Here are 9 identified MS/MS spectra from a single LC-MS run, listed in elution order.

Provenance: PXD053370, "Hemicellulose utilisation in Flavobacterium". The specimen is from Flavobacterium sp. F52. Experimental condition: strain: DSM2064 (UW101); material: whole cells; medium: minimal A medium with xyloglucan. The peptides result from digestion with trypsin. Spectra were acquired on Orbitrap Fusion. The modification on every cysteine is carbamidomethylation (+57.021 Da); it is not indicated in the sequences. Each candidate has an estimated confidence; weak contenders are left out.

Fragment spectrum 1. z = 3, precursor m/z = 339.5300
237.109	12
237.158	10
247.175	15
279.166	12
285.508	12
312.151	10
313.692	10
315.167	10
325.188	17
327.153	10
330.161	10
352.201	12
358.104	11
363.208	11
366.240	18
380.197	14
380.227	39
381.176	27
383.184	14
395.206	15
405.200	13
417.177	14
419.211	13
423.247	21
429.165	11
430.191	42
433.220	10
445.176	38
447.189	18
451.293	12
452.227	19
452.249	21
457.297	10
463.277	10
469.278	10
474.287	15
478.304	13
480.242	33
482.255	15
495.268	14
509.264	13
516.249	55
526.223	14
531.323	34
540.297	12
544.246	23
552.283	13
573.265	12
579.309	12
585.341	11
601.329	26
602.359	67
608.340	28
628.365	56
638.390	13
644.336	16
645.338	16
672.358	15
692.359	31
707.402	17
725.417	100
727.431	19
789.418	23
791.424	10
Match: VKPAM(ox)EVVK
Est. probability: 0.85
Alternatives: other (confidence 0.15)
Precursor error: -5.3 ppm
Share of listed intensity explained: 21%
Neutral mass: 1015.568 Da
Peak identities: 725.417 = y7-CH4SO, 628.365 = y6-CH4SO, 692.359 = y6, 608.340 = b6-CH4SO, 789.418 = y7, 395.206 = y7(2+), 474.287 = y4

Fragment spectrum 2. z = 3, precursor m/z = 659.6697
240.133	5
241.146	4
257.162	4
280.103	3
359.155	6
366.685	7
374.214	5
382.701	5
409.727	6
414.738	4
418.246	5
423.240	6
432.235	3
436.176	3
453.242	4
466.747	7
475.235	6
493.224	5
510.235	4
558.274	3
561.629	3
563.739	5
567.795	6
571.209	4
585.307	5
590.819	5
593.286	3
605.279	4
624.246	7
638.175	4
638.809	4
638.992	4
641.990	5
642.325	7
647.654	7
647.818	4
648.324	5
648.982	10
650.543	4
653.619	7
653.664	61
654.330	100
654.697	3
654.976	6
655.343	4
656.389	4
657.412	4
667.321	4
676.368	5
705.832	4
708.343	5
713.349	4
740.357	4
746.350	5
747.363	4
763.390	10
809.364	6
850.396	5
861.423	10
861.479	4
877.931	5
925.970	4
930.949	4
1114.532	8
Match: QKIQEHVSTYNNSSTIK
Est. probability: 0.90
Precursor error: -4.6 ppm
Share of listed intensity explained: 29%
Neutral mass: 1975.987 Da
Peak identities: 653.664 = parent-H2O(3+), 763.390 = y7, 1114.532 = y10, 466.747 = b8-H2O(2+), 423.240 = b7-H2O(2+), 850.396 = b15-H2O(2+), 746.350 = y7-NH3, 240.133 = b2-NH3, 382.701 = b6(2+), 667.321 = y12-NH3(2+), 747.363 = b6-NH3, 740.357 = y13(2+), 241.146 = b4-NH3(2+), 257.162 = b2, 713.349 = b12-NH3(2+), 432.235 = b7(2+)

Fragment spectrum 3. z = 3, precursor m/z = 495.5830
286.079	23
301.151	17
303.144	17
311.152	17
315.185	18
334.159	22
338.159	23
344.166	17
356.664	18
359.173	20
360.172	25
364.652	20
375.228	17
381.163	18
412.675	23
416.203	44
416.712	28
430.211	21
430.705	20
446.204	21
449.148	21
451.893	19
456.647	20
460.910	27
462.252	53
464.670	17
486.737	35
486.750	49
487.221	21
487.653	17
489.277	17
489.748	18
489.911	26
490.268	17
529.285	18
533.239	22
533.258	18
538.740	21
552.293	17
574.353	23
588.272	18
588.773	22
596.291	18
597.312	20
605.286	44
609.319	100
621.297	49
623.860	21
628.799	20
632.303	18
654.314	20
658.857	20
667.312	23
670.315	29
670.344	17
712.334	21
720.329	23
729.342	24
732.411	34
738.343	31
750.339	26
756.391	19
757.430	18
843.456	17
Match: KNKDDQFFSVEK
Est. probability: 0.90
Precursor error: -2.4 ppm
Share of listed intensity explained: 25%
Neutral mass: 1483.727 Da
Peak identities: 609.319 = y5, 462.252 = y4, 605.286 = b10(2+), 670.315 = y11-NH3(2+), 489.911 = parent-NH3(3+), 729.342 = b6, 712.334 = b6-NH3, 756.391 = y6, 356.664 = b6-NH3(2+), 596.291 = b10-H2O(2+), 301.151 = b5(2+), 375.228 = y3

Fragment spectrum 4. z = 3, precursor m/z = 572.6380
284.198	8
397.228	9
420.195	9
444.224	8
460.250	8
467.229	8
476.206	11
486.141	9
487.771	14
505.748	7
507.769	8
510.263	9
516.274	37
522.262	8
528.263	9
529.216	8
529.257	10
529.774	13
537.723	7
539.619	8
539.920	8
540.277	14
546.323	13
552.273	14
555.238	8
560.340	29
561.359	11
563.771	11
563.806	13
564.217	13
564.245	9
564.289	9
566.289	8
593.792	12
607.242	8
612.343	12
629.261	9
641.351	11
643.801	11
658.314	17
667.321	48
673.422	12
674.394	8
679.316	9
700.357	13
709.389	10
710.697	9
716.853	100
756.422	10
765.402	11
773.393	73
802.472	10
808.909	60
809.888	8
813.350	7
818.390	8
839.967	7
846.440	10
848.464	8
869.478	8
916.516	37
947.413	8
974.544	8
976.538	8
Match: VAIVEDDKHYSQALK
Est. probability: 0.99
Precursor error: +1.8 ppm
Share of listed intensity explained: 40%
Neutral mass: 1714.892 Da
Peak identities: 716.853 = y12(2+), 773.393 = y13(2+), 808.909 = y14(2+), 667.321 = y11(2+), 658.314 = y11-H2O(2+), 487.771 = y8(2+), 546.323 = y5, 593.792 = y10-H2O(2+), 846.440 = y7, 709.389 = y6, 974.544 = y8, 284.198 = b3

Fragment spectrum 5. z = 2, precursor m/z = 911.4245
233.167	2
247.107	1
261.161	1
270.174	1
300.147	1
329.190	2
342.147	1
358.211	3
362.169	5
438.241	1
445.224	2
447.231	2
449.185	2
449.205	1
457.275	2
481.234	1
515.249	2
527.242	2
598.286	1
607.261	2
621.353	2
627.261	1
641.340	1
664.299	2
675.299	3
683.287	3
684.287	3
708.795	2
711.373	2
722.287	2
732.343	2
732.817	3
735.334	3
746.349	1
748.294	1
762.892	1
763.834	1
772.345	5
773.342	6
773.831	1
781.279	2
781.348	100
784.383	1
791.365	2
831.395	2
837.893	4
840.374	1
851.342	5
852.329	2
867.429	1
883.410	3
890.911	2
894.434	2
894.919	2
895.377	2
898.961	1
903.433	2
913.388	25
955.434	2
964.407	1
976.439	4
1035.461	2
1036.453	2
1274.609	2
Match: FIPVSNEALEDCHYK
Est. probability: 0.99
Precursor error: -3.2 ppm
Share of listed intensity explained: 54%
Neutral mass: 1820.834 Da
Peak identities: 781.348 = y13(2+), 772.345 = y13-H2O(2+), 851.342 = y6, 837.893 = y14(2+), 683.287 = y11(2+), 358.211 = b3, 732.817 = y12(2+), 233.167 = a2, 722.287 = y5, 607.261 = y4, 1035.461 = y8, 527.242 = int. PVSNE, 457.275 = b4, 447.231 = y3, 964.407 = y7, 641.340 = b6-NH3, 261.161 = b2

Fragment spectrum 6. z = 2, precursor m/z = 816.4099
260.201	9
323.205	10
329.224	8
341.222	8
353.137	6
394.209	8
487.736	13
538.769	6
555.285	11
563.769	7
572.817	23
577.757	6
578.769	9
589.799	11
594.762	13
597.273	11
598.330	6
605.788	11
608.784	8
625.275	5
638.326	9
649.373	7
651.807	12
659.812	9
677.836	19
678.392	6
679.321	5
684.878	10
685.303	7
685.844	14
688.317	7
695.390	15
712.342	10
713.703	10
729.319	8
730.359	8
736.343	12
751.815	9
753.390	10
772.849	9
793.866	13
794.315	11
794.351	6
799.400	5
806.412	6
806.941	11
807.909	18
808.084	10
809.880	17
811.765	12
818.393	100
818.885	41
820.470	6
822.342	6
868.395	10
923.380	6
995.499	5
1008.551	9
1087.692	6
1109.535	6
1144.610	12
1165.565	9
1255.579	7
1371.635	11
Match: NMLEHTSGLGNFAIK
Est. probability: 0.90
Precursor error: -5.2 ppm
Share of listed intensity explained: 13%
Neutral mass: 1630.805 Da
Peak identities: 572.817 = y11(2+), 807.909 = parent-NH3(2+), 1144.610 = y11, 684.878 = y13-H2O(2+), 260.201 = y2, 649.373 = y6, 577.757 = b11(2+), 625.275 = b5

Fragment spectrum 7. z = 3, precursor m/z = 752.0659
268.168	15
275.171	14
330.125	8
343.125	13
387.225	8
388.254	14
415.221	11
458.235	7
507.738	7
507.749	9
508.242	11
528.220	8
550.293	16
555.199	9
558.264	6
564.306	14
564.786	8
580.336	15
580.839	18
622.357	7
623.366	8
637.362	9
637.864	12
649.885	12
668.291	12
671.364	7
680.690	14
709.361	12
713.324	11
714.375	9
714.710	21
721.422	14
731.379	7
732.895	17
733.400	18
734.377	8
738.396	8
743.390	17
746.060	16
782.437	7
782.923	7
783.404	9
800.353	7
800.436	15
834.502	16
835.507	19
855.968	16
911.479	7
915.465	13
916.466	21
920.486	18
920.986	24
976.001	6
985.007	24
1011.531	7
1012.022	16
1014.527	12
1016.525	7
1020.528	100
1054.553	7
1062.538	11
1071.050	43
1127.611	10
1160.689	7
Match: LTAEEFVHSILVDQFHIQK
Est. probability: 0.99
Precursor error: -1.6 ppm
Share of listed intensity explained: 62%
Neutral mass: 2253.176 Da
Peak identities: 1020.528 = y17(2+), 1071.050 = y18(2+), 985.007 = y16(2+), 920.986 = y15(2+) M+1, 714.710 = y18(3+) M+1, 733.400 = y12(2+) M+1, 920.486 = y15(2+), 732.895 = y12(2+), 855.968 = y14(2+), 746.060 = parent-H2O(3+), 1012.022 = y17-NH3(2+), 268.168 = b3-H2O, 800.436 = y6, 275.171 = y2, 564.306 = y9(2+), 680.690 = y17(3+), 388.254 = y3, 915.465 = y7, 1014.527 = y8, 1062.538 = y18-NH3(2+), 415.221 = b4, 1127.611 = y9, 507.749 = b9(2+), 783.404 = y6-NH3, 714.375 = y18(3+), 387.225 = a4, 528.220 = int. DQFH, 1054.553 = b18(2+), 1011.531 = y17-H2O(2+), 782.437 = y13(2+), 911.479 = y15-H2O(2+), 458.235 = y7(2+), 976.001 = y16-H2O(2+)

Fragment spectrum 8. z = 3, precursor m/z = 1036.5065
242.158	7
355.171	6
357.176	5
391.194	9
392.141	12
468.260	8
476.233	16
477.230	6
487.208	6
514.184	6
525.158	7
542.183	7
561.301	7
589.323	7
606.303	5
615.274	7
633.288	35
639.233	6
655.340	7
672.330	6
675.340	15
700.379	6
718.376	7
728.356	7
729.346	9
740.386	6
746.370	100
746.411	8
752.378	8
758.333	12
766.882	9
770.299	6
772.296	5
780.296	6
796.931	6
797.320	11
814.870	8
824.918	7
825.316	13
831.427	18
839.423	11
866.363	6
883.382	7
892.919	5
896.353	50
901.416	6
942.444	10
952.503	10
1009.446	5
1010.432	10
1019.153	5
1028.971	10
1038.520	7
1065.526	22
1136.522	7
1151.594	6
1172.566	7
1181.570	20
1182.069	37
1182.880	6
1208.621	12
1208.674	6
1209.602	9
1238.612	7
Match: EFDIQIPDDQAENIATVGQAISYIEEAK
Est. probability: 0.90
Precursor error: -0.2 ppm
Share of listed intensity explained: 45%
Neutral mass: 3106.498 Da
Peak identities: 746.370 = b6, 1182.069 = y22(2+) M+1, 633.288 = b5, 1181.570 = y22(2+), 476.233 = y4, 392.141 = b3, 1208.621 = y11, 839.423 = y7, 952.503 = y8, 729.346 = b6-NH3, 752.378 = y6, 1172.566 = y22-H2O(2+), 589.323 = y5, 615.274 = b5-H2O, 718.376 = a6, 728.356 = b6-H2O, 1151.594 = y10, 796.931 = y15(2+), 740.386 = y14(2+), 357.176 = int. DIQ

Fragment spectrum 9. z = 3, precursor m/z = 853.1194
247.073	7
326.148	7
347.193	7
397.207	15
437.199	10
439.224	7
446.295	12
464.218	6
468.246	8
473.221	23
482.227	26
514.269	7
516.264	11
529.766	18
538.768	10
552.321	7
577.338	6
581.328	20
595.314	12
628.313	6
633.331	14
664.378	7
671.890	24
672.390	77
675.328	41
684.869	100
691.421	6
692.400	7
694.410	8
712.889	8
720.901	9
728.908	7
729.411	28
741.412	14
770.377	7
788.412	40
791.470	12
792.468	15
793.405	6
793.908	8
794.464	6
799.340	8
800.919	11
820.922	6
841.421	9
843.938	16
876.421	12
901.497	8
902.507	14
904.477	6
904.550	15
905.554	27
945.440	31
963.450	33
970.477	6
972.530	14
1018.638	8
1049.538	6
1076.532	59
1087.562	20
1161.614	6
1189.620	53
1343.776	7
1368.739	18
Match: RFSLEGGESIIPALDALIEQAAEK
Est. probability: 0.90
Precursor error: -2.8 ppm
Share of listed intensity explained: 57%
Neutral mass: 2556.336 Da
Peak identities: 684.869 = y13(2+), 1076.532 = b10, 1189.620 = b11, 675.328 = y6, 788.412 = y7, 963.450 = b9, 945.440 = b9-H2O, 482.227 = b9(2+), 473.221 = b9-H2O(2+), 581.328 = int. PALDAL, 1087.562 = y10, 529.766 = b10-H2O(2+), 1368.739 = y13, 397.207 = int. PALD, 972.530 = y9, 633.331 = b5, 741.412 = y14(2+), 595.314 = b11(2+), 876.421 = b8, 538.768 = b10(2+), 901.497 = y8, 468.246 = int. PALDA, 793.908 = b15(2+) M+1, 347.193 = y3, 793.405 = b15(2+)
Probable second peptide in the scan: DMNPNNIITLMSVLK, 2+, precursor 851.95. Ions: 247.073 = b2, 446.295 = y4, 577.338 = y5, 791.470 = y7, 799.340 = b7, 904.550 = y8